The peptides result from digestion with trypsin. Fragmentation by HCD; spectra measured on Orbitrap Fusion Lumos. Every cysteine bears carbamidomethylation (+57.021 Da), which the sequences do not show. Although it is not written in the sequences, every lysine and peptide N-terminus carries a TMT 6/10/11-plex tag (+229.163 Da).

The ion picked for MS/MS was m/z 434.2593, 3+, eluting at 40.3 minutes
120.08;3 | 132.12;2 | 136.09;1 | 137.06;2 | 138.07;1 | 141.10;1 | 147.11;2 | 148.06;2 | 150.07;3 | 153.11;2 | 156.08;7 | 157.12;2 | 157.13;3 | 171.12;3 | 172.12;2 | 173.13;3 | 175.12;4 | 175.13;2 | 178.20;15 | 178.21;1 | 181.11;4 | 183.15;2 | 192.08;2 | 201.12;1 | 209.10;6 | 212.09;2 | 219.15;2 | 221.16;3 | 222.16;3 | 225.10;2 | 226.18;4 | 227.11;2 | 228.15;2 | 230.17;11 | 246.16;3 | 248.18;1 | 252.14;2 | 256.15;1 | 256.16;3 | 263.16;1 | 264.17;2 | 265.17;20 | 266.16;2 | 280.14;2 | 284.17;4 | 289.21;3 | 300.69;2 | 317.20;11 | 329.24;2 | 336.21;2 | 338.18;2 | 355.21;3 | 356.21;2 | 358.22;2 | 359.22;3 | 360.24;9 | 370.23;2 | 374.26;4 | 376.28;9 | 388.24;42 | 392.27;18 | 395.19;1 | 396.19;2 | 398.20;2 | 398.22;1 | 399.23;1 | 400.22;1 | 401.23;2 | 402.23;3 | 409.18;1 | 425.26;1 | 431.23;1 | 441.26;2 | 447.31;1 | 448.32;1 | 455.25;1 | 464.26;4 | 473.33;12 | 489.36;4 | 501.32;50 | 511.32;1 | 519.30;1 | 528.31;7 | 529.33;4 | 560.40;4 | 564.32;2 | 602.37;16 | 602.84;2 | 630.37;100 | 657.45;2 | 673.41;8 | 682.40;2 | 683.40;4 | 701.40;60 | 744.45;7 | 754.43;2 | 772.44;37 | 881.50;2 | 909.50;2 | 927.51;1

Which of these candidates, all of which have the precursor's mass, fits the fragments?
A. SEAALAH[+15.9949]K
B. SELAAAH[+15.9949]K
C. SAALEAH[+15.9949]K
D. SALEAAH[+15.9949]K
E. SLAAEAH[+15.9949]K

Option D. b and y ions matched in the spectrum: 7 for A, 9 for B, 8 for C, 11 for D and 8 for E.

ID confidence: highly likely
Fragment ions: 225.10 -> AH[+15.9949] internal; 230.17 -> tag ion; 265.17 -> y2++; 289.21 -> a1; 300.69 -> y3++; 317.20 -> b1; 336.21 -> y4++; 360.24 -> a2; 370.23 -> b2-H2O; 376.28 -> y1; 388.24 -> b2; 473.33 -> a3; 501.32 -> b3; 511.32 -> y2-H2O; 529.33 -> y2; 602.37 -> a4; 630.37 -> b4; 673.41 -> a5; 683.40 -> b5-H2O; 701.40 -> b5; 744.45 -> a6; 754.43 -> b6-H2O; 772.44 -> b6